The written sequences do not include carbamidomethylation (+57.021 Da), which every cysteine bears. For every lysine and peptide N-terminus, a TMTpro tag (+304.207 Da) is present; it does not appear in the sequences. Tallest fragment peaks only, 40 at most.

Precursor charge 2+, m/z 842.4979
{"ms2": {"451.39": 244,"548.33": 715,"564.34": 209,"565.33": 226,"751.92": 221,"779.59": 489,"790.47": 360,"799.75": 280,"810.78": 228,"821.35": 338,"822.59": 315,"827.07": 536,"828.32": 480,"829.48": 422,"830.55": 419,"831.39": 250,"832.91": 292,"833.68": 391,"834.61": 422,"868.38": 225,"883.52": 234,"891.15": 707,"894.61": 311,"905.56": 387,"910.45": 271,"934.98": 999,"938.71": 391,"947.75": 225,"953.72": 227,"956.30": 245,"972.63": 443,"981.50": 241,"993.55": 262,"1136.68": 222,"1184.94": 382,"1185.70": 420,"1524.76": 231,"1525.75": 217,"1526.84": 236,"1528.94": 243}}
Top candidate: AAMIVN[Deamidated]QLSK
Confidence: 40%
Observed mass: 1682.981 Da
Ion assignments: 451.39 y1+, 779.59 y4+, 790.47 b5+, 833.68 p-H2O++, 894.61 y5+, 905.56 b6+, 993.55 y6+

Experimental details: This sample is of Homo sapiens origin. Sample conditions: strain: HEK293A; material: cells; extract: streptavidin pulldown of biotinylated proteins; multiplexed conditions: Galphaq(Q209L)-TurboID, Galphaq(wild type)-TurboID, TurboID-CaaX control. Proteolytic enzyme: trypsin. Instrument: Orbitrap Fusion; fragmentation: CID. Fragments were measured at unit resolution, so match them within 0.5 m/z.